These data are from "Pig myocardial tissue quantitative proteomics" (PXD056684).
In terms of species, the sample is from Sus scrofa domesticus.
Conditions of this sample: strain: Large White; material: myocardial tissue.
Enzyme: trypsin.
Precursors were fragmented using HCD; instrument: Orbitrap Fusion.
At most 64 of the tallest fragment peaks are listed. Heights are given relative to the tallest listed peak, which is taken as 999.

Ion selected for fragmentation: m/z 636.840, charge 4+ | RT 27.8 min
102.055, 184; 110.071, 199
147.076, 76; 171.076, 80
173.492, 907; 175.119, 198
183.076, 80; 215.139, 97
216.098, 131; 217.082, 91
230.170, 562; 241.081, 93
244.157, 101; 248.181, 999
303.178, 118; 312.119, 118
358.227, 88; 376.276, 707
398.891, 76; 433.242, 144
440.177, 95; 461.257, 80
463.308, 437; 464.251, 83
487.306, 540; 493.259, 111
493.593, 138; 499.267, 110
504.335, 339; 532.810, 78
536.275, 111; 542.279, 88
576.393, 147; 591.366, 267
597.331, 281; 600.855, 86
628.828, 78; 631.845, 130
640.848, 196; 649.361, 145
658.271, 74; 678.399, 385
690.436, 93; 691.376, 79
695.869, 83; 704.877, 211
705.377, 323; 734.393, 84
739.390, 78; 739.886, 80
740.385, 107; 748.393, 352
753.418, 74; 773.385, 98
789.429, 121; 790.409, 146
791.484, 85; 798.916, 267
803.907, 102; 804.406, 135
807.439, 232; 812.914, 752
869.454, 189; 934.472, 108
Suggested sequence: [TMT6plex]-QK[TMT6plex]YE[Carbamidomethyl]ESQSELESSQK[TMT6plex] [likely, 65%] / [TMT6plex]-QK[TMT6plex]YEE[Carbamidomethyl]SQSELESSQK[TMT6plex] [unlikely, 10%] / something unlisted [unlikely, 25%]
Same sequence; the site is what is uncertain.
Ion assignments (best match):
ion	m/z
immonium E	102.055
internal SQ	216.098
internal ES	217.082
cleaved tag	230.170
y_2-NH3++	244.157
b_1+	358.227
y_1+	376.276
y_2-NH3+	487.306
y_2+	504.335
b_4++	532.810
y_3+	591.366
b_5++	597.331
b_6-H2O++	631.845
b_6++	640.848
y_4+	678.399
b_7-H2O++	695.869
b_7++	704.877
b_7++ isotope	705.377
b_8-H2O++	739.390
b_8-NH3++	739.886
b_8-NH3++ isotope	740.385
b_8++	748.393
y_5-H2O+	789.429
y_5-NH3+	790.409
b_9-H2O++	803.907
b_9-NH3++	804.406
y_5+	807.439
b_9++	812.914
b_10++	869.454